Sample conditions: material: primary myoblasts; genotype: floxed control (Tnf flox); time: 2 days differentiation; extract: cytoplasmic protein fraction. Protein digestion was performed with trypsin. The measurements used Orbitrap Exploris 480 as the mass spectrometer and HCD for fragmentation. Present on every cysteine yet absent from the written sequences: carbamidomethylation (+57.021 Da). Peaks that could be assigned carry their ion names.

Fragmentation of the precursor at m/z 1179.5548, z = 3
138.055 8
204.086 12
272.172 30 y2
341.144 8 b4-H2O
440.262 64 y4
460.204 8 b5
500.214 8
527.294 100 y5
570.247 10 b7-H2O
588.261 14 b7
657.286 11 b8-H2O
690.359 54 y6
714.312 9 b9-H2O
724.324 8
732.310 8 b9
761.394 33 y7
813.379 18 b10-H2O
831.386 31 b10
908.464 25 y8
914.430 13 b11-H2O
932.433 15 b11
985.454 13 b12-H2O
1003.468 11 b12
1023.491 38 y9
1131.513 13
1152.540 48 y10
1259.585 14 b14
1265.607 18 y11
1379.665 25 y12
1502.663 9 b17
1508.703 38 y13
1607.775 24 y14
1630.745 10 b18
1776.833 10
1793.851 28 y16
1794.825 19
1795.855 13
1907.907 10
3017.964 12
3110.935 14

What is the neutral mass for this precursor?
Neutral mass: 3535.643 Da; formula: (m/z − 1.00728) × 3.

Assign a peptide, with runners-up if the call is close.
{"AASETGASGVTAQQGDAQLGEVENLEDFAYSPAPR": "99%"}

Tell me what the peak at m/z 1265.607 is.
That's y11 at m/z 1265.607, in other words the last 11 residues (LEDFAYSPAPR), charge 1+.

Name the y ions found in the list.
y2, y4, y5, y6, y7, y8, y9, y10, y11, y12, y13, y14 and y16.

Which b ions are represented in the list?
b5, b7, b9, b10, b11, b12, b14, b17 and b18.